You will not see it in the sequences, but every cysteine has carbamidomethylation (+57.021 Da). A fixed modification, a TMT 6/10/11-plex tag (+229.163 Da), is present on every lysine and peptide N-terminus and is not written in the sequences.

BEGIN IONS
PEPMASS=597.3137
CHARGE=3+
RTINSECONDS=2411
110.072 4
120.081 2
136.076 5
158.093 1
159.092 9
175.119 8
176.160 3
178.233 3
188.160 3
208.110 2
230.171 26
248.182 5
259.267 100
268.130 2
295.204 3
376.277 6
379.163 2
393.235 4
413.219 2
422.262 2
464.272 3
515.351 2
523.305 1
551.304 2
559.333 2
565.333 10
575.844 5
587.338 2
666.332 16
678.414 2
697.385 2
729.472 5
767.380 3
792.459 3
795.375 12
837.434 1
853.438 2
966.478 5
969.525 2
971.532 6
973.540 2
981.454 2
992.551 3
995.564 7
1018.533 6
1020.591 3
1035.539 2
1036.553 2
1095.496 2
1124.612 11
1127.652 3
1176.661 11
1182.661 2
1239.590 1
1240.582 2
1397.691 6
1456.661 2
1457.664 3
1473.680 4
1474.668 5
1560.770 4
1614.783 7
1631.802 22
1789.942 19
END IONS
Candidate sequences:
#1 YASDEWNYKR: 0.99
PTMs: only the fixed ones; Calculated mass: 1788.9201 Da; Matched intensity: 34%; Backbone bonds with an ion: 8 of 9; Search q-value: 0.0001; Source protein: Octanoyltransferase LipM (lipM, P54511); Species: Bacillus subtilis; Order not fixed by the main ion series: Y8-K9
Fragment matches: y1 175.12 | y5 995.56 | y6 1124.61 | b1 393.24 | b2 464.27 | b3 551.30 | b4 666.33 | b5 795.38 | b6 981.45 | b7 1095.50 | y1-NH3 158.09 | y2-NH3 515.35 | y3-NH3 678.41 | y4-NH3 792.46 | a3 523.31 | a5 767.38 | p 1789.94 | imm(Y) 136.08 | imm(W) 159.09 | cleaved tag 230.17

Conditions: Taxonomy: Bacillus subtilis PY79. Recorded for this sample: strain: PY79; material: mature spores; extract: high pH reversed-phase peptide fraction; fraction: 4. Protein cleavage by trypsin. Recorded on Orbitrap Fusion.